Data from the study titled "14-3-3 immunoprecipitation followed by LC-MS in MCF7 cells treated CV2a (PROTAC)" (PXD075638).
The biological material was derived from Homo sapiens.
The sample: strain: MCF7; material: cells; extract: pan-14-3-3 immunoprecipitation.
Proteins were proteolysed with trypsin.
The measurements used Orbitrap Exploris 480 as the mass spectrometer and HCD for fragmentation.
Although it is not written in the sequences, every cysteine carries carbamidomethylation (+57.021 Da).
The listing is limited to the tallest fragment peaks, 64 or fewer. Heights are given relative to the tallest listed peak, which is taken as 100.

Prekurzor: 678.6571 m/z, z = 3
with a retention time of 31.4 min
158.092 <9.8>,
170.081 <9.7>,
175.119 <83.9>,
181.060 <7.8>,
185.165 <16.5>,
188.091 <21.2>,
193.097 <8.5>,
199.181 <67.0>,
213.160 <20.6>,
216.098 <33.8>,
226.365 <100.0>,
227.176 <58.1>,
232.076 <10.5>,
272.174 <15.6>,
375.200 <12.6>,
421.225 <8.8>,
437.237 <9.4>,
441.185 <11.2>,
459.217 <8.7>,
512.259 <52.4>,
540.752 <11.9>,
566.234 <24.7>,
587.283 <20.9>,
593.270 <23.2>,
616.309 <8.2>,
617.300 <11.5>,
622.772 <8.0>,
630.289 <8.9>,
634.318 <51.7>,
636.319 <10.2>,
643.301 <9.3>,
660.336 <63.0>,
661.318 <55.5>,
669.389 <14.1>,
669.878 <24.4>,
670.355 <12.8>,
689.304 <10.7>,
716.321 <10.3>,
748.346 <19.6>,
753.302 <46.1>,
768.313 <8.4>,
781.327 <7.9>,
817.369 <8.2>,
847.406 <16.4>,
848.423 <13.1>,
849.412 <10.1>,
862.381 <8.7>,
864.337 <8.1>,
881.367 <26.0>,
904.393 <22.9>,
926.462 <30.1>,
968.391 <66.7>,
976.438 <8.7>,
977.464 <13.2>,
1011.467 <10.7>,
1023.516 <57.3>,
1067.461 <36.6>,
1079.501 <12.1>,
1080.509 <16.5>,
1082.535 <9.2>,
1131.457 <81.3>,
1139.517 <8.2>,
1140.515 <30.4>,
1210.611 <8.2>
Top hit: GAGSAGPEQQQPPLEPDAER
Conf.: highly likely, 90%
Modified residues: none
Elemental formula: C84H132N26O33
Precursor mass error: +2.2 ppm
Matched intensity: 19%
Protein match: Voltage-dependent calcium channel beta subunit-associated regulatory protein (CBARP, Q8N350)
Taxon: Homo sapiens
Residues the ladder does not order: G1-Q11, P13-L14, P16-D17, A18-E19
Peak annotations: 175.119 y1, 1023.516 y9, 512.259 y9++, 926.462 y8, 587.283 y5, 375.200 y3, 1011.467 b11, 716.321 y6, 158.092 a3
Likely interfering peptide: ILYSQCGDVM(ox)R [z=2] - 227.176 b2, 421.225 y3, 593.270 y5, 753.302 y6, 881.367 y7, 968.391 y8, 1131.457 y9